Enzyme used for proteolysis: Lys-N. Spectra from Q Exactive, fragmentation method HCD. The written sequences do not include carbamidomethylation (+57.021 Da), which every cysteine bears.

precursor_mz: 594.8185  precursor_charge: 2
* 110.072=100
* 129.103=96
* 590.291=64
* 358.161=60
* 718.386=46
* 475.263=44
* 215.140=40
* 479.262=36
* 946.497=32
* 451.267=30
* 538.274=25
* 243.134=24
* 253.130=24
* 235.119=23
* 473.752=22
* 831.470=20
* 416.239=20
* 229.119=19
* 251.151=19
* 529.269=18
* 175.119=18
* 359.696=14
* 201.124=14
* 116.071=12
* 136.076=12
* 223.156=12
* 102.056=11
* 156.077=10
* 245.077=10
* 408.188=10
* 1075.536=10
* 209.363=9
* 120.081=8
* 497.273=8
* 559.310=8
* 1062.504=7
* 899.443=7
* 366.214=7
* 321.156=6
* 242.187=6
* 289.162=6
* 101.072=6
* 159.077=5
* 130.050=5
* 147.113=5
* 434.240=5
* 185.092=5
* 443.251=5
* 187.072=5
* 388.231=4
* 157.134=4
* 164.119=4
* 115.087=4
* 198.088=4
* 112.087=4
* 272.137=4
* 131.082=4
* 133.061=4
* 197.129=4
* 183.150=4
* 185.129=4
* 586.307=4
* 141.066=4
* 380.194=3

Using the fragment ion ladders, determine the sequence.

A precursor at m/z 594.8185 with charge 2+ means a neutral mass of 1187.622 Da.

y series read C-terminus first; origin at water plus a proton (19.018):
y1 175.119: +156.101 = R
y2 289.162: +114.043 = N
y3 388.231: +99.069 = V
y4 475.263: +87.032 = S
y5 590.291: +115.028 = D
y6 718.386: +128.095 = K
y7 831.470: +113.084 = L/I
y8 946.497: +115.027 = D
y9 1075.536: +129.039 = E
From the end of the y ladder to the whole peptide (MH+): 113.09 = L/I

For the b series, read from the N-terminus and start from a proton (1.007):
b2 243.134: +242.127 = a gap (could be E + L/I, or K + N, in either order)
b3 358.161: +115.027 = D

For the matched peptide, IEDLKDSVNR, the calculated mass is 1187.615 Da. The steps do not tell L from I, so the letters chosen there are not shown by the ladders.

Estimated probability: 99%
Assigned peaks: [(590.291, "y5"), (358.161, "b3"), (718.386, "y6"), (475.263, "y4"), (215.140, "a2"), (946.497, "y8"), (538.274, "y9(2+)"), (243.134, "b2"), (473.752, "y8(2+)"), (831.470, "y7"), (416.239, "y7(2+)"), (229.119, "internal-DL"), (529.269, "y9-H2O(2+)"), (175.119, "y1"), (359.696, "y6(2+)"), (201.124, "internal-DL-CO"), (102.056, "E immonium"), (245.077, "internal-ED"), (1075.536, "y9"), (242.187, "internal-LK"), (289.162, "y2"), (388.231, "y3"), (112.087, "R-NH3 immonium"), (272.137, "y2-NH3"), (586.307, "p-NH3(2+)")]